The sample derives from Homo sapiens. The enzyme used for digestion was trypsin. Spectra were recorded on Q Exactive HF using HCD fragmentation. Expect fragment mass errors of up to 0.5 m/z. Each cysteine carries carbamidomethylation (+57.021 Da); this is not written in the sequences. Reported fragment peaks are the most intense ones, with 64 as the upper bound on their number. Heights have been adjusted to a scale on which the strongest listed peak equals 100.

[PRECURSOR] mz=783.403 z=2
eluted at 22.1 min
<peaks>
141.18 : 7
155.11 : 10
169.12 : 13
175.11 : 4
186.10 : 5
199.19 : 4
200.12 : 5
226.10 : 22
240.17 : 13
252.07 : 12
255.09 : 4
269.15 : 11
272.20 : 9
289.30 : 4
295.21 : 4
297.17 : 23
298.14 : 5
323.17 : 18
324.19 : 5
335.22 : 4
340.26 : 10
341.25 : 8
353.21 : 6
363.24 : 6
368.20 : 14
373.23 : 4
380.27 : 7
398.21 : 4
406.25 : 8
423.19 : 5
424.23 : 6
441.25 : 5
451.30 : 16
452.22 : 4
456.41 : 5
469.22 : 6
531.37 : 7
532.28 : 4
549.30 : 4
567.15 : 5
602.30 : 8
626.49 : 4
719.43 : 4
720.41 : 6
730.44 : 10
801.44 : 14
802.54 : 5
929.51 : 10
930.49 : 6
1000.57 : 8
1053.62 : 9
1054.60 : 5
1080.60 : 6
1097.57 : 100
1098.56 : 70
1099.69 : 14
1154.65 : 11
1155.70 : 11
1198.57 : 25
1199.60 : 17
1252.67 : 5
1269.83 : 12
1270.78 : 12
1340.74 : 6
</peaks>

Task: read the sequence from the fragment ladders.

The neutral mass is 1564.791 Da for the 2+ precursor at m/z 783.403.

y ladder, starting at 19.018 for water plus a proton, read from the C-terminus:
y1 175.11: +156.09 = R
y2 272.20: +97.09 = P
y3 373.23: +101.03 = T
y5 531.37: +158.14 = a gap consistent with A + S, or G + T
y6 602.30: +70.93 = A
y7 730.44: +128.14 = K/Q
y8 801.44: +71.00 = A
y9 929.51: +128.07 = K/Q
y10 1000.57: +71.06 = A
y11 1097.57: +97.00 = P
y12 1198.57: +101.00 = T
y13 1269.83: +71.26 = A
y14 1340.74: +70.91 = A
Subtracting the last y ion from MH+: 225.06 = a gap consistent with K/Q + P

b-ion ladder, read starting at the N-terminus, from a single proton (1.007):
b 226.10: +225.09 = a gap consistent with K/Q + P
b 297.17: +71.07 = A
b 368.20: +71.03 = A
b 469.22: +101.02 = T

Sequence with mass gaps: [gap 225.09]AATPA(K/Q)A(K/Q)A[gap 158.14]TPR.

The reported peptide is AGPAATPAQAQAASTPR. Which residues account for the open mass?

- AGP: calculated 225.111, observed 225.09
- AS: calculated 158.069, observed 158.14
Total: 1564.796 Da calculated, 1564.791 Da from the precursor.

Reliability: confident
Matched peaks: 175.11 -> y1; 226.10 -> b3; 255.09 -> y2-NH3; 269.15 -> a4; 272.20 -> y2; 297.17 -> b4; 340.26 -> a5; 368.20 -> b5; 373.23 -> y3; 441.25 -> a6; 451.30 -> b6-H2O; 469.22 -> b6; 531.37 -> y5; 602.30 -> y6; 719.43 -> y15^2; 730.44 -> y7; 801.44 -> y8; 802.54 -> y8 13C; 929.51 -> y9; 930.49 -> y9 13C; 1000.57 -> y10; 1080.60 -> y11-NH3; 1097.57 -> y11; 1098.56 -> y11 13C; 1198.57 -> y12; 1199.60 -> y12 13C; 1252.67 -> y13-NH3; 1269.83 -> y13; 1270.78 -> y13 13C; 1340.74 -> y14